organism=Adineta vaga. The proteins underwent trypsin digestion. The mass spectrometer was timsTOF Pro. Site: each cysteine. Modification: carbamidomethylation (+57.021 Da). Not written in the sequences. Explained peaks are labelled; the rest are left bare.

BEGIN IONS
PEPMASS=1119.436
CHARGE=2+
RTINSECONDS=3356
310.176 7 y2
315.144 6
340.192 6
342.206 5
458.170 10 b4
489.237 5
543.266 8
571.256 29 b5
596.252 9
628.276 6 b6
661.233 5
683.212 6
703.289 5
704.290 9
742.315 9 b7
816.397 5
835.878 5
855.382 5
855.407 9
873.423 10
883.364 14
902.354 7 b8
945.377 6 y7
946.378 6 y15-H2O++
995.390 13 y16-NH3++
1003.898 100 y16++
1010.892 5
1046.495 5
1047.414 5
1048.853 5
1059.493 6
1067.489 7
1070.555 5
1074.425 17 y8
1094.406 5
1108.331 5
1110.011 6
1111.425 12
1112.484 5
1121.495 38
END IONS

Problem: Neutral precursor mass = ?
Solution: The calculation (m/z − 1.00728) × 2 returns 2236.857 Da.

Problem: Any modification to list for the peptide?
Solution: The answer is no.

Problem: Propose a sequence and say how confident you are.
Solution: ACPELGNCDFEQDMCTYK, very strong

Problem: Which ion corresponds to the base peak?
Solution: m/z: 1003.898 | Ion: y16++ | Description: the last 16 residues (PELGNCDFEQDMCTYK), charge 2+

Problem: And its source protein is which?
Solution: Uncharacterized protein (EDS130_LOCUS22183, A0A814SBD3, Adineta ricciae), residues 6939 to 6956 (not unique: other genes encoding it, 2).

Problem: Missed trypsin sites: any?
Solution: No.